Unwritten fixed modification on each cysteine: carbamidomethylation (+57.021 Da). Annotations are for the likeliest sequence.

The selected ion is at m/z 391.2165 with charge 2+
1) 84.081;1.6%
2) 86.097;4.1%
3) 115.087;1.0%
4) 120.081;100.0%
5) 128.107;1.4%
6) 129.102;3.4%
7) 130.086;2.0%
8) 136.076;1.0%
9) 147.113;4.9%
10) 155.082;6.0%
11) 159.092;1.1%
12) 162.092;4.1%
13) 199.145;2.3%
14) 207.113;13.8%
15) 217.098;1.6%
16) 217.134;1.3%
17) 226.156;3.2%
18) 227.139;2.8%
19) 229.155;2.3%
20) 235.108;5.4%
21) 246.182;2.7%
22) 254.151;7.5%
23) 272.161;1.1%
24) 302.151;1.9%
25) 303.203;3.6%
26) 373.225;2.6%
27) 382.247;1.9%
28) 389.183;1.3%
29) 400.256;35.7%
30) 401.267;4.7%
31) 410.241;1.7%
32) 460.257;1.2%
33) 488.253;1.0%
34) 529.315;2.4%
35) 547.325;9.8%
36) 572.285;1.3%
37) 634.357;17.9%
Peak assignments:
* 84.081 = immonium K-NH3
* 120.081 = immonium F
* 129.102 = y1-H2O
* 130.086 = y1-NH3
* 147.113 = y1
* 155.082 = int(PG)
* 207.113 = a2
* 217.098 = b2-H2O
* 229.155 = y2-NH3
* 235.108 = b2
* 246.182 = y2
* 254.151 = int(PGV)
* 302.151 = int(FPG)
* 303.203 = y3
* 382.247 = y4-H2O
* 389.183 = int(SFPG)
* 400.256 = y4
* 547.325 = y5
* 634.357 = y6
Interpretation: FSFPGVK
Posterior probability: 99%
Alternative assignments: nothing close
Modified residues: none | Theoretical neutral mass: 780.4170 Da | Precursor error: +1.8 ppm | Precursor neutral mass: 780.418 Da | Peptide ends: one end was not made by the enzyme | Stretches of unproven order: none

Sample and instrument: Origin (species): Bombyx mori. The sample: material: whole animal; time: pupa, day 3 post-pupation; stage: pupa. Peptides were generated by digestion with trypsin. Instrument: Orbitrap Exploris 480; fragmentation: HCD.